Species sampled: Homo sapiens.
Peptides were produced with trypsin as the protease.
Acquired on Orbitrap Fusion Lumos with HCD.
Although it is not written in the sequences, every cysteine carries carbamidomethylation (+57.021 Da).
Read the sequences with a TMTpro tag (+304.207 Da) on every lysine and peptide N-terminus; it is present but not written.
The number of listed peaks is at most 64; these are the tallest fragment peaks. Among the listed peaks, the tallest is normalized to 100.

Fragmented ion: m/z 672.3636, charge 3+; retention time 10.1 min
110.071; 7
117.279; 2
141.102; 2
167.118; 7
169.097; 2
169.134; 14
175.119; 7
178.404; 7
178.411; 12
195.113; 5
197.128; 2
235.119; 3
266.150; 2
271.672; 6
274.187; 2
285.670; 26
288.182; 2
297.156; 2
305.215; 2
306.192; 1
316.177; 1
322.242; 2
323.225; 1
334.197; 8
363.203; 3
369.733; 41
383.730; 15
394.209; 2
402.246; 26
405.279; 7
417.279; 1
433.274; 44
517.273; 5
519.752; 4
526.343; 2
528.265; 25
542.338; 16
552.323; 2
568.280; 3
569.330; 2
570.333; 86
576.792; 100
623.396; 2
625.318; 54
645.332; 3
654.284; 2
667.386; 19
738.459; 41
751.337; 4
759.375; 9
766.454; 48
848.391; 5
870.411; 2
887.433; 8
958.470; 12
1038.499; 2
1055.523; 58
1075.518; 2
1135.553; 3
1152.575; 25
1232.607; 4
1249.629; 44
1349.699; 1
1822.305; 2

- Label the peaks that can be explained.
  175.119: y_1; 274.187: y_2; 402.246: y_3; 517.273: y_4; 645.332: y_5; 759.375: y_6; 887.433: y_7; 958.470: y_8; 1055.523: y_9; 528.265: y_9^2; 1152.575: y_10; 576.792: y_10^2; 1249.629: y_11; 625.318: y_11^2; 433.274: b_1; 570.333: b_2; 285.670: b_2^2; 667.386: b_3; 334.197: b_3^2; 766.454: b_4; 383.730: b_4^2; 870.411: y_7-NH3; 1038.499: y_9-NH3; 519.752: y_9-NH3^2; 1135.553: y_10-NH3; 568.280: y_10-NH3^2; 1232.607: y_11-NH3; 552.323: b_2-H2O; 405.279: a_1; 542.338: a_2; 738.459: a_4; 141.102: int(PA-CO); 167.118: int(PP-CO); 169.097: int(PA); 169.134: int(PV-CO); 195.113: int(PP); 197.128: int(PV); 235.119: int(HP); 266.150: int(PPA); 297.156: int(PAQ); 363.203: int(PPPA); 394.209: int(PPAQ); 654.284: int(PAQNQN[+0.9840]); 110.071: H immonium; 305.215: tag ion

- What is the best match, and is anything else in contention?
  #1 QHPVPPPAQNQN[+0.9840]QVR - 98%

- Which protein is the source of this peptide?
  Zyxin (ZYX, Q15942), residues 329 to 343.

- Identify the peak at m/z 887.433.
  At m/z 887.433 the ion is y_7, which denotes the last 7 residues (QNQNQVR), charge 1+.

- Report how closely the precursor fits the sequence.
  The deviation from the calculated m/z of 672.3629 is +1.0 ppm.